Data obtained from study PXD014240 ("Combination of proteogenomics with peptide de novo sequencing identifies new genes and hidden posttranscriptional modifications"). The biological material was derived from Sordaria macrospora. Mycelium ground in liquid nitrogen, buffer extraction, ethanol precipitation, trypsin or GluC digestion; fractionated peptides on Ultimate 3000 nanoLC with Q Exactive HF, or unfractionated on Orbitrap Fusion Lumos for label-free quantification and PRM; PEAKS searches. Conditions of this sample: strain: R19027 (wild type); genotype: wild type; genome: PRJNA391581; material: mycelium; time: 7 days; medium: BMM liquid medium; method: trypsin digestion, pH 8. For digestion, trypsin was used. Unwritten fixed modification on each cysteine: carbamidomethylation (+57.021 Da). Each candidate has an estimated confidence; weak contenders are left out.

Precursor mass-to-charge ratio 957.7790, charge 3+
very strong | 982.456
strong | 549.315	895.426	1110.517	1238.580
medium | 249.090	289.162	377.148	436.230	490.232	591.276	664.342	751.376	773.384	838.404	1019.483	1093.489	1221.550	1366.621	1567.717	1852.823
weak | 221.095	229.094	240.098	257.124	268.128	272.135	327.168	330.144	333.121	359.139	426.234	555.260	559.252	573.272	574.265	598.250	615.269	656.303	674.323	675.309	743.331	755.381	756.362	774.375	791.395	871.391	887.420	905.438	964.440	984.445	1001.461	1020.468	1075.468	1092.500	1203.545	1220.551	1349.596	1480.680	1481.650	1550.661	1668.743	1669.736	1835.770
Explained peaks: {"y2+": 289.162, "y3+": 436.230, "y4+": 549.315, "y5+": 664.342, "y6+": 751.376, "y7+": 838.404, "y8+": 895.426, "y9+": 982.456, "y10+": 1110.517, "y11+": 1238.580, "y12+": 1366.621, "y13+": 1480.680, "y14+": 1567.717, "y15+": 1668.743, "y17+": 1852.823, "b2+": 249.090, "b3+": 377.148, "b4+": 490.232, "b5+": 591.276, "b7+": 791.395, "b8+": 905.438, "b9+": 1019.483, "y2-NH3+": 272.135, "y9-H2O+": 964.440, "y10-H2O+": 1092.500, "y10-NH3+": 1093.489, "y11-H2O+": 1220.551, "y11-NH3+": 1221.550, "y12-NH3+": 1349.596, "b3-H2O+": 359.139, "b4-CH4SO+": 426.234, "b5-H2O+": 573.272, "b6-H2O+": 674.323, "b7-H2O+": 773.384, "b7-NH3+": 774.375, "b8-H2O+": 887.420, "b9-H2O+": 1001.461, "a2+": 221.095, "int NN": 229.094, "int QQ": 257.124, "int PSTSNQ": 615.269, "y15+ 13C": 1669.736}
Likeliest peptide: M[Oxidation]TQLTTVNNPSTSNQQQSGSSDLFNR
Certainty: 0.99
Modified residues: oxidation on M1
Theoretical neutral mass: 2870.3101 Da
Matched intensity: 88%
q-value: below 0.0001